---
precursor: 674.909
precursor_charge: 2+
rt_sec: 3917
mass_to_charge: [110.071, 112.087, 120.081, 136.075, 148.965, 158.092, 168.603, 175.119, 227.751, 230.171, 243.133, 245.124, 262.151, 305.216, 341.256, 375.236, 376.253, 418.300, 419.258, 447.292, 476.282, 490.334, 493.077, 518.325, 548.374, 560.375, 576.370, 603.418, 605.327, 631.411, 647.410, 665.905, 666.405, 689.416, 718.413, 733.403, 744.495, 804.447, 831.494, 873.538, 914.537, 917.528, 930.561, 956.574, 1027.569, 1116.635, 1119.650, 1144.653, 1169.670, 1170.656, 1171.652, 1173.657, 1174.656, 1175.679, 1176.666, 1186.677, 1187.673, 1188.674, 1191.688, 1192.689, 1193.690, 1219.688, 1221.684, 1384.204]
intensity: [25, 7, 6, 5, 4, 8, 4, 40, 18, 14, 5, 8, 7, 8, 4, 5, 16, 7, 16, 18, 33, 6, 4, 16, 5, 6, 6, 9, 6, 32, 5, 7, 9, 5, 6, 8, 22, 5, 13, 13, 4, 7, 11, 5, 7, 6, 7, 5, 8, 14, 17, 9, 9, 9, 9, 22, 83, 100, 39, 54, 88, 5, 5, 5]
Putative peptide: [TMTpro]-NVLLETLSR
Chance of being right: 99%
Other candidates: none
PTMs: a TMTpro tag on the N-terminus
Molecular formula: C53[13C]7H106N14[15N]2O18
Calculated monoisotopic mass: 1347.8047 Da
Share of listed intensity explained: 30%
Specificity: one end was not made by the enzyme
Identified fragments: 175.119 is y1 | 262.151 is y2 | 375.236 is y3 | 476.282 is y4 | 605.327 is y5 | 718.413 is y6 | 831.494 is y7 | 930.561 is y8 | 419.258 is b1 | 518.325 is b2 | 631.411 is b3 | 744.495 is b4 | 873.538 is b5 | 158.092 is y1-NH3 | 245.124 is y2-NH3 | 956.574 is b6-H2O | 490.334 is a2 | 603.418 is a3 | 665.905 is p-H2O 2+ | 666.405 is p-NH3 2+ | 112.087 is Imm-R-NH3 | 305.216 is tag ion

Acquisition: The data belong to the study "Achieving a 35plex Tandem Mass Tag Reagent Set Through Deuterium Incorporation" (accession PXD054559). The sample under study is from Homo sapiens. Recorded for this sample: material: cells. The peptides result from digestion with trypsin. Fragmentation | HCD.